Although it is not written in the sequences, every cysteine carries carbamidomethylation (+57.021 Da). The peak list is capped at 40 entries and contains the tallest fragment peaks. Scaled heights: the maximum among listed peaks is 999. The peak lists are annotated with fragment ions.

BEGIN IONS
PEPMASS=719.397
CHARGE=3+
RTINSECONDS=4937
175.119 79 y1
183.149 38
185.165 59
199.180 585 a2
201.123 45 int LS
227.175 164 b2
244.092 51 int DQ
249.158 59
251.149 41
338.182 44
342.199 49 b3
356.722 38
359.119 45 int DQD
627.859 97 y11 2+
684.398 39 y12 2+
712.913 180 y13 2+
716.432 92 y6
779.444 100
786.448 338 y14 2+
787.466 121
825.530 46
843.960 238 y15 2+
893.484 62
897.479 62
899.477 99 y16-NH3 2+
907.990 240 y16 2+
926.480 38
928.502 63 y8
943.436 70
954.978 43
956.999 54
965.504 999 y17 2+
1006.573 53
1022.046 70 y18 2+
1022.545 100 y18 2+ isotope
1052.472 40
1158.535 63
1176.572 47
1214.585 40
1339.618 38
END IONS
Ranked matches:
1. LIDQDFGLGLRPDQ[+0.9840]LVLSR [high, 90%]
Formula: C96H158N26O30
Explained intensity: 76%
Taxon: Nasonia vitripennis
Order not fixed by the main ion series: G9-R11, P12-D13, Q14-S18

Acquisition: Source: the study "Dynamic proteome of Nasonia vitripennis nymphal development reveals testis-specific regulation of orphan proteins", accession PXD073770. The sample derives from Nasonia vitripennis. The digesting enzyme was trypsin. Measurements were performed with Q Exactive HF as the instrument.